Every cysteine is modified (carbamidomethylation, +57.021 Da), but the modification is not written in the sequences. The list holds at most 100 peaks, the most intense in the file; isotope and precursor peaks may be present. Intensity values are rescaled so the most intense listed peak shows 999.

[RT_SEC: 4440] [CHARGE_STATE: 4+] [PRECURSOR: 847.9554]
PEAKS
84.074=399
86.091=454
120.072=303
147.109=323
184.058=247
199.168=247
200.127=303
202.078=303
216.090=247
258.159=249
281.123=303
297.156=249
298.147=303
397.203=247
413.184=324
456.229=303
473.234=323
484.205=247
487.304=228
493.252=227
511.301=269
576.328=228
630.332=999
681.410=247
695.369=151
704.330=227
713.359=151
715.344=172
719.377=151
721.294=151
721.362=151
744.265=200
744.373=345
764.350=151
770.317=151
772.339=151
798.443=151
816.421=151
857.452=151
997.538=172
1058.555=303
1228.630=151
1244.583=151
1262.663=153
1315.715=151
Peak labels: y1 = 147.109 | y6 = 630.332 | y8 = 857.452 | y10 = 1058.555 | y12 = 1228.630 | y13 = 1315.715 | b7 = 744.373 | b5-H2O = 511.301 | b12-H2O = 1244.583 | NPSN internal = 413.184
Matches: {"LLSNTQSAFDQGIALSSNIISAVNSLNPSNNAK": "low, 60%"}
Precursor neutral mass: 3387.792 Da

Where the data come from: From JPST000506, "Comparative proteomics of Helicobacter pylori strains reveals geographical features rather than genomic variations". The sample: organism: Helicobacter pylori. Cleaved with trypsin.